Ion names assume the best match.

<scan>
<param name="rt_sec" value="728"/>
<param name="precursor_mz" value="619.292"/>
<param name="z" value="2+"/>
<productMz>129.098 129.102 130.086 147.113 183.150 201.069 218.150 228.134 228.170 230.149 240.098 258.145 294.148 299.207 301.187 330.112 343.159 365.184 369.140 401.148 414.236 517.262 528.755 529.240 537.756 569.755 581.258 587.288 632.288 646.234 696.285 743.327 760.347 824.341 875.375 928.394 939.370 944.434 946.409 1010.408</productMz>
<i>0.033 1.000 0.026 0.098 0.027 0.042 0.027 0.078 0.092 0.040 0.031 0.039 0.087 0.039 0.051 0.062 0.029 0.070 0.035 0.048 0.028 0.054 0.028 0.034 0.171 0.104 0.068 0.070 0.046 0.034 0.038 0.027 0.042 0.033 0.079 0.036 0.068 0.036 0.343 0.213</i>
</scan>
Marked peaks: y1 +K at 147.113; y2 +M[+15.9949] at 294.148; y3 +A at 365.184; y5 +SE at 581.258; y6 +D at 696.285; y7 +Q at 824.341; y8 +D at 939.370; y9 +A at 1010.408; y10++ +K at 569.755; b2 +VK at 228.170; b3 +A at 299.207; b4 +D at 414.236; b9 at 944.434; y1-H2O at 129.102; y1-NH3 at 130.086; y2-CH4SO at 230.149; y3-CH4SO at 301.187; y5-CH4SO at 517.262; y6-CH4SO at 632.288; y7-CH4SO at 760.347; y8-CH4SO at 875.375; y9-CH4SO at 946.409; y10-CH4SO++ at 537.756; parent-CH4SO++ at 587.288
Putative peptide: VKADQDSEAM[+15.9949]K (very high)
PTMs: oxidation on M10
Calculated mass: 1236.5656 Da
Matched intensity: 83%
Bonds covered: 9 of 10
Species: Homo sapiens
Neutral mass: 1236.569 Da

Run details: The specimen is from Homo sapiens. Sample details: clinical group: histologically normal; time: adult; material: platelets; extract: SDS-PAGE gel protein fractionation; method: gel fractionation, LTQ Orbitrap Elite; fraction: 01. The protease here was trypsin. Method used for fragmentation: HCD.